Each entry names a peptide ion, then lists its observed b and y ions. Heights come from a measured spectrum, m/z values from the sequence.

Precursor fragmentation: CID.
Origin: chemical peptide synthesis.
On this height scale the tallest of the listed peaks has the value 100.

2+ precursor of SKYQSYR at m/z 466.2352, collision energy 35
716.3362  100 [y5], 553.2729  28 [y4], 216.1343  22 [b2], 425.2143  12 [y3], 379.1976  10 [b3],
422.7192  9 [y6++], 175.1190  5 [y1], 338.1823  3 [y2], 358.6718  2 [y5++], 757.3515  2 [b6],
507.2562  1 [b4]

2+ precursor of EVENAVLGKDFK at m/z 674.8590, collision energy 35
1055.5367  100 [b10], 294.1812  95 [y2], 707.4086  69 [y6], 594.3246  64 [y5], 806.4771  49 [y7],
560.8035  38 [y10++], 991.5571  26 [y9], 409.2082  22 [y3], 877.5142  21 [y8], 610.3377  19 [y11++],
1120.5997  18 [y10], 543.2409  15 [b5], 496.2822  13 [y9++], 1202.6052  10 [b11], 642.3093  9 [b6],
537.3031  6 [y4], 755.3934  6 [b7], 940.5098  4 [b9], 229.1183  3 [b2], 358.1609  3 [b3],
472.2038  1 [b4], 601.8062  1 [b11++], 812.4149  1 [b8]

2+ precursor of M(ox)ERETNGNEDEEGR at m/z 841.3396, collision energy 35
490.2256  100 [y4], 1192.4535  78 [b10], 703.3005  70 [y12++], 605.2526  27 [y5], 1450.5387  25 [b12],
905.3596  21 [y8], 1077.4265  19 [b9], 1120.4502  19 [y10], 1321.4961  19 [b11], 361.1830  17 [y3],
1249.4927  12 [y11], 1019.4025  11 [y9], 834.3411  9 [b7], 734.2952  7 [y6], 767.8218  7 [y13++],
562.2290  6 [b4], 777.3196  6 [b6], 663.2767  5 [b5], 948.3840  4 [b8], 661.2517  3 [b11++],
1507.5602  3 [b13], 433.1864  2 [b3], 754.2837  2 [b13++], 417.6742  1 [b7++], 848.3381  1 [y7]

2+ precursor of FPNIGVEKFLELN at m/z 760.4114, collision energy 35
694.3846  100 [b12++], 1048.5674  96 [y9], 686.8772  80 [y12++], 1275.6943  54 [y11], 628.3453  46 [b6],
1145.6354  44 [b10], 1274.6780  42 [b11], 892.4775  36 [y7], 472.2554  30 [b4], 637.8426  25 [b11++],
496.2766  24 [y8++], 638.3508  19 [y11++], 991.5459  19 [y8], 1032.5513  19 [b9], 885.4828  18 [b8],
1161.6514  15 [y10], 245.1284  14 [b2], 359.1714  14 [b3], 1387.7620  12 [b12], 635.3399  10 [y5],
246.1448  9 [y2], 529.2769  8 [b5], 573.3213  8 [b10++], 375.1874  7 [y3], 488.2715  6 [y4],
581.3293  5 [y10++], 382.2211  3 [y6++], 443.2451  2 [b8++], 516.7793  2 [b9++], 1372.7471  2 [y12]

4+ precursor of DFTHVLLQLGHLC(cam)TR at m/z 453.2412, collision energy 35
516.6207  100 [y13+++], 549.2814  17 [y4], 428.7265  12 [y7++], 492.7558  11 [y8++], 372.1845  9 [y6++],
263.1026  5 [b2], 343.6738  5 [y5++], 366.5343  5 [y9+++], 413.7265  5 [b7++], 404.2290  4 [y10+++],
713.3617  4 [b6], 477.7558  3 [b8++], 328.8396  2 [y8+++], 357.1845  2 [b6++], 436.1973  2 [y3],
534.2979  2 [b9++], 565.6435  2 [y14+++], 600.2776  2 [b5], 605.8399  2 [y10++], 655.3741  2 [y11++],
437.2518  1 [y11+++], 482.9381  1 [y12+++]

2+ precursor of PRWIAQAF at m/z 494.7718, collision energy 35
412.2323  100 [b7++], 752.4202  91 [b6], 823.4573  62 [b7], 376.7137  50 [b6++], 553.3245  49 [b4],
624.3616  44 [b5], 237.1234  38 [y2], 166.0863  35 [y1], 436.2191  19 [y4], 735.3824  15 [y6],
365.1819  11 [y3], 254.1611  9 [b2], 440.2405  6 [b3], 312.6844  4 [b5++], 446.2454  3 [y7++],
549.3031  3 [y5]

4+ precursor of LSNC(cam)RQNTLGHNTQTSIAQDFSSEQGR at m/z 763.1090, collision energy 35
747.3539  100 [b20+++], 692.6629  82 [y19+++], 963.4659  78 [b17++], 940.0985  73 [b25+++], 796.3768  62 [b21+++],
663.3057  60 [y6], 825.3875  54 [b22+++], 576.2736  45 [y5], 998.9845  45 [b18++], 897.4123  44 [b24+++],
810.3741  39 [y7], 925.4010  38 [y8], 1120.5272  36 [b20++], 906.9240  34 [b16++], 666.3254  31 [b18+++],
748.8548  21 [b13++], 489.2416  20 [y4], 709.0116  20 [b19+++], 1053.4596  20 [y9], 1063.0138  19 [b19++],
562.7520  17 [y10++], 959.1057  15 [b26+++], 360.1990  14 [y3], 854.3981  14 [b23+++], 642.6464  11 [b17+++],
812.8841  11 [b14++], 527.2334  10 [y9++], 863.4079  10 [b15++], 1124.4967  9 [y10], 604.9517  7 [b16+++],
631.2980  6 [b5], 232.1404  5 [y2], 315.1663  5 [b3], 405.6907  5 [y7++], 1194.0615  5 [b21++],
542.2585  3 [b14+++], 619.2940  3 [y11++], 713.3339  3 [y13++], 953.4379  3 [y17++], 979.4482  3 [y26+++],
1237.5808  3 [y11], 463.2041  2 [y8++], 544.2693  2 [b9++], 654.9682  2 [y18+++], 698.3309  2 [b12++],
726.3455  2 [y20+++], 777.3632  2 [y14++], 807.0460  2 [y22+++], 884.9084  2 [y16++], 950.4375  2 [y25+++],
981.9487  2 [y18++], 1038.4907  2 [y19++], 1089.0145  2 [y20++], 427.8754  1 [b11+++], 487.7273  1 [b8++],
635.9611  1 [y17+++], 641.3094  1 [b11++], 873.3995  1 [b7], 974.4473  1 [b8]

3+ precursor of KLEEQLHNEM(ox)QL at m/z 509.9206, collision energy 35
698.8299  100 [b11++], 634.8006  70 [b10++], 643.7877  12 [y10++], 561.2829  10 [b9++], 242.1863  3 [b2],
260.1605  3 [y2], 496.7616  2 [b8++], 500.2715  2 [b4]

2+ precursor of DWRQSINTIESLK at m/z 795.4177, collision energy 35
737.9042  100 [y12++], 786.3893  42 [b6], 1330.6385  10 [b11], 644.8646  9 [y11++], 1243.6066  8 [b10],
260.1969  7 [y2], 665.8229  7 [b11++], 1114.5640  7 [b9], 1443.7227  7 [b12], 459.2687  5 [y8++],
476.2715  5 [y4], 673.3052  5 [b5], 1132.6208  5 [y10], 347.2289  4 [y3], 458.2146  4 [b3],
690.4033  4 [y6], 722.3650  4 [b12++], 900.4323  4 [b7], 1001.4799  4 [b8], 501.2436  3 [b8++],
557.7856  3 [b9++], 589.3555  3 [y5], 917.5302  3 [y8], 1004.5623  3 [y9], 502.7848  2 [y9++],
566.8140  2 [y10++], 586.2732  2 [b4], 804.4462  2 [y7], 622.3069  1 [b10++]

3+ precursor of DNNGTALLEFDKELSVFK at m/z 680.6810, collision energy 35
905.9829  100 [y16++], 848.9614  84 [y15++], 769.9269  62 [y13++], 734.4083  38 [y12++], 820.4507  29 [y14++],
621.3243  16 [y10++], 230.0771  7 [b2], 556.8030  7 [y9++], 850.5033  7 [y7], 593.3657  5 [y5],
480.2816  4 [y4], 659.8173  4 [b12++], 344.1201  2 [b3], 401.1415  2 [b4], 573.2263  2 [b6],
722.4083  2 [y6], 947.4651  2 [b17++]

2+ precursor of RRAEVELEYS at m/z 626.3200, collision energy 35
492.2671  100 [b8++], 573.7988  42 [b9++], 371.2037  30 [b6++], 427.7458  14 [b7++], 269.1132  5 [y2],
741.4002  4 [b6], 983.5269  4 [b8], 384.2466  3 [b3], 513.2892  3 [b4], 612.3576  3 [b5],
306.6824  2 [b5++], 313.2095  2 [b2], 511.2399  2 [y4], 854.4843  2 [b7]